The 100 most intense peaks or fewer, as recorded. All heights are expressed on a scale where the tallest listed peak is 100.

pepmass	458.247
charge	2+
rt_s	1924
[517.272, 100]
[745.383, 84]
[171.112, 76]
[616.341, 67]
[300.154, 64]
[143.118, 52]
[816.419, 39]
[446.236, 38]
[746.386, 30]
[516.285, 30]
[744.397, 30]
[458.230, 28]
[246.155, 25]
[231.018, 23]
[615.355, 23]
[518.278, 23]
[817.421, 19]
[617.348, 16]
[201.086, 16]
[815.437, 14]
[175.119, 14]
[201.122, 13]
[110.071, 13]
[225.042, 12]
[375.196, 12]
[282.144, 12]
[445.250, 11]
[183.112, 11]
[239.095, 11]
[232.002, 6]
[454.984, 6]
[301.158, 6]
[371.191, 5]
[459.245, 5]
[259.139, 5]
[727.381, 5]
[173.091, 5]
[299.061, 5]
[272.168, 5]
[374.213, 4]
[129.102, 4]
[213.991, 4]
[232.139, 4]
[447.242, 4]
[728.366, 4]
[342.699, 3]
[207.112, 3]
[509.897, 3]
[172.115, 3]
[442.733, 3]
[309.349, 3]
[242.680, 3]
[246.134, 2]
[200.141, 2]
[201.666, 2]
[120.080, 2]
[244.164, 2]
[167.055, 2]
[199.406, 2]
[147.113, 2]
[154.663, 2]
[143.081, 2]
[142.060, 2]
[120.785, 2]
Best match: VAEVAAQ[+0.9840]AR (0.99)
PTMs: deamidation on Q7
Theoretical neutral mass: 914.4821 Da
Explained intensity: 70%
Source protein: Matrilin-4 (MATN4, O95460)
Residues: 154-162
Measured neutral mass: 914.479 Da
Order taken from the database: none
Assignments: y1 +R at 175.119, y2 +A at 246.155, y3 +Q[+0.9840] at 375.196, y4 +A at 446.236, y5 +A at 517.272, y5++ at 259.139, y6 +V at 616.341, y7 +E at 745.383, y8 +A at 816.419, b2 +VA at 171.112, b3 +E at 300.154, b3-H2O at 282.144, a2 at 143.118, internal-AA at 143.081, internal-AE-CO at 173.091, internal-AE at 201.086, internal-AEVA at 371.191, b2 isotope at 172.115, b3 isotope at 301.158, y4 isotope at 447.242, y5 isotope at 518.278, y6 isotope at 617.348, y7 isotope at 746.386, y8 isotope at 817.421

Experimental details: Origin (species): Homo sapiens. The proteins were cleaved with trypsin. Fragmentation mode: HCD.